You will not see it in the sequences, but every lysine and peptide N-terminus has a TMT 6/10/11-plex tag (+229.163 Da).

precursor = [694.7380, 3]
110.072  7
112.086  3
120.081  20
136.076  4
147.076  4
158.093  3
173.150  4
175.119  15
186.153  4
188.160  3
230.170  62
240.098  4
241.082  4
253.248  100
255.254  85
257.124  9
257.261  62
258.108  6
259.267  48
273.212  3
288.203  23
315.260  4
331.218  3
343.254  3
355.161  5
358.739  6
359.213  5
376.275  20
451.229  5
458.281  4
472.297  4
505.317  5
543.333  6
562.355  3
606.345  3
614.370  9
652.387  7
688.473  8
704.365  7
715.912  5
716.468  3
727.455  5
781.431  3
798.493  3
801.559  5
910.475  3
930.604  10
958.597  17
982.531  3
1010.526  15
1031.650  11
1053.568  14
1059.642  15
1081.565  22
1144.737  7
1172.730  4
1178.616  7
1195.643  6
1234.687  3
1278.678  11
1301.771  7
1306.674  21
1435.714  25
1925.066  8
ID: EKIETLEEFEK [99%]
Theoretical neutral mass: 2081.1865 Da
Precursor mass error: +2.7 ppm
From protein: Heat shock 70 kDa protein 17 (KIW84_053146, A0A9D4WS67)
Species: Pisum sativum
Measured neutral mass: 2081.192 Da
Peaks accounted for: 120.08 = Imm-F | 230.17 = intact tag | 331.22 = a1 | 358.74 = b2++ | 359.21 = b1 | 376.28 = y1 | 505.32 = y2 | 652.39 = y3 | 688.47 = a2 | 715.91 = b8++ | 716.47 = b2 | 781.43 = y4 | 801.56 = a3 | 910.48 = y5 | 930.60 = a4 | 958.60 = b4 | 1031.65 = a5 | 1059.64 = b5 | 1144.74 = a6 | 1172.73 = b6 | 1301.77 = b7

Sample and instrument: Derived from Lathyrus oleraceus subsp. oleraceus. Conditions of this sample: material: seed protein isolate. Peptides were produced with trypsin as the protease. MS/MS acquired on Q Exactive.